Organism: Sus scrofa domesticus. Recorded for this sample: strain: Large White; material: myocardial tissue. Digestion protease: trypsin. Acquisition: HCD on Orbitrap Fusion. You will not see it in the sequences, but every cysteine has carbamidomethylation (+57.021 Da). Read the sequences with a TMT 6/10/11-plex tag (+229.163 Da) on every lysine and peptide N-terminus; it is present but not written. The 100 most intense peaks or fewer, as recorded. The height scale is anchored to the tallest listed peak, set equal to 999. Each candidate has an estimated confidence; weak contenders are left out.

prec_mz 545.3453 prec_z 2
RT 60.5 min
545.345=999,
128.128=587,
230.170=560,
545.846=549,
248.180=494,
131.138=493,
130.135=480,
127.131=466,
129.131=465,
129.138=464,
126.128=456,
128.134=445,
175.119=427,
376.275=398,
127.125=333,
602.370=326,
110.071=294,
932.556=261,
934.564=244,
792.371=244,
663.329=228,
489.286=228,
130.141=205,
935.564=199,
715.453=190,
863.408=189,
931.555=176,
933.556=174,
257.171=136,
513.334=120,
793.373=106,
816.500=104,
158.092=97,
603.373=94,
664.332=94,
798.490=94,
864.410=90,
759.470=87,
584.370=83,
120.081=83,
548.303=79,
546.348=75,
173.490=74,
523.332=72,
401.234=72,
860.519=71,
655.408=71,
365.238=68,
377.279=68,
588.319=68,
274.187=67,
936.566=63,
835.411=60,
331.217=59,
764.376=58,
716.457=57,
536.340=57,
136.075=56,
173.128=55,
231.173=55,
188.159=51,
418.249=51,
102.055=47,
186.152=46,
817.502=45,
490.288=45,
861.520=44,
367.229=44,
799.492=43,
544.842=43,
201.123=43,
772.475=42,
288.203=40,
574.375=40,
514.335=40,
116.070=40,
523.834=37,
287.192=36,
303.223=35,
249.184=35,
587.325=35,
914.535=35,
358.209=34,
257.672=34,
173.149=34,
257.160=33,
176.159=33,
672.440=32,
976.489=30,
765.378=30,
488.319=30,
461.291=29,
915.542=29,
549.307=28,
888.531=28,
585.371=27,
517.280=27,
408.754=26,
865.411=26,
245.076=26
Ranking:
  TSAILTVR [0.99]
Molecular formula: C45[13C]4H89N12[15N]O14
Precursor error: +0.4 ppm
Backbone bonds with an ion: 7 of 7
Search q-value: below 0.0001
Protein's organism: Sus scrofa
Neutral mass: 1088.676 Da
Order not fixed by the main ion series: none
Peak assignments:
tag reporter 126.128
tag reporter 127.125
tag reporter 127.131
tag reporter 128.128
tag reporter 128.134
tag reporter 129.131
tag reporter 129.138
tag reporter 130.135
tag reporter 130.141
tag reporter 131.138
y1-NH3 158.092
y1 175.119
intact tag 230.170
intact tag M+1 231.173
y2-NH3 257.160
y2 274.187
a1 303.223
b1 331.217
y3-NH3 358.209
b2 418.249
a3 461.291
y4 488.319
b3 489.286
b3 M+1 490.288
p-H2O++ 536.340
p++ 545.345
p++ M+1 545.846
p++ M+2 546.348
a4 574.375
b4 602.370
b4 M+1 603.373
y6-NH3 655.408
y6 672.440
b5 715.453
b5 M+1 716.457
y7 759.470
b6-H2O 798.490
b6-H2O M+1 799.492
b6 816.500
b6 M+1 817.502
Apparently also in the isolation window: GNFDEALAAHK (3+), giving y1 376.275, b2 401.234, y2 513.334, b3 548.303, y3 584.370, b4 663.329, b5 792.371, b6 863.408, b7 976.489